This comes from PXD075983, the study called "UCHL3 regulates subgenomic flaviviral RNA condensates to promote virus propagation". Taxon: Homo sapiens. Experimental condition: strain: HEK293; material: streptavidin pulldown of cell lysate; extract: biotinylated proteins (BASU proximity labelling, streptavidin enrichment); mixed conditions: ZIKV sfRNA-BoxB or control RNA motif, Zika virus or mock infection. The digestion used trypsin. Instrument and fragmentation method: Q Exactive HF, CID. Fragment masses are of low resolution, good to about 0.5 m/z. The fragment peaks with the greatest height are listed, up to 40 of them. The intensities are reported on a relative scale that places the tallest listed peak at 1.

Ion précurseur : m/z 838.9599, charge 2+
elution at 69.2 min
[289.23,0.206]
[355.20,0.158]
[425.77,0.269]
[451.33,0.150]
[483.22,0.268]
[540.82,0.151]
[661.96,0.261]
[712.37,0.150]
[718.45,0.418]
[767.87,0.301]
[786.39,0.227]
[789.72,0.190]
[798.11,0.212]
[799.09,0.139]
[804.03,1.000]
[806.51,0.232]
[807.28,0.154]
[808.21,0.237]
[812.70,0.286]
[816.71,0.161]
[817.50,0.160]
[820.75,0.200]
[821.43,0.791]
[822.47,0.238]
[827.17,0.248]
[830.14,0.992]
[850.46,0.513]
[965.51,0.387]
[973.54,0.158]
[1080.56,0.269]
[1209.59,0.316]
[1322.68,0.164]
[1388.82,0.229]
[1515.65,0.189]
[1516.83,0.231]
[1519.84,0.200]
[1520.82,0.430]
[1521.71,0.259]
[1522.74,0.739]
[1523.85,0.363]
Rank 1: LQLLEDDK[TMTpro]ENR
Conf.: 0.99
Formula: C65[13C]7H122N18[15N]2O25; Theoretical neutral mass: 1675.9066 Da; Mass error: -0.8 ppm; Explained intensity: 38%; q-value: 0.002; Source protein: Poly [ADP-ribose] polymerase 1 (PARP1, P09874); Protein positions: 572-582; Precursor neutral mass: 1675.905 Da; Order not fixed by the main ion series: L1-Q2, K8-E9, N10-R11
Interpreted peaks: {"830.14": "precursor-H2O++", "850.46": "y4", "718.45": "y9++", "965.51": "y5", "1209.59": "y7", "1080.56": "y6", "483.22": "y5++", "661.96": "y8++", "1388.82": "b9", "289.23": "y2", "1322.68": "y8", "355.20": "b3", "540.82": "y6++", "451.33": "b4-NH3", "712.37": "b6"}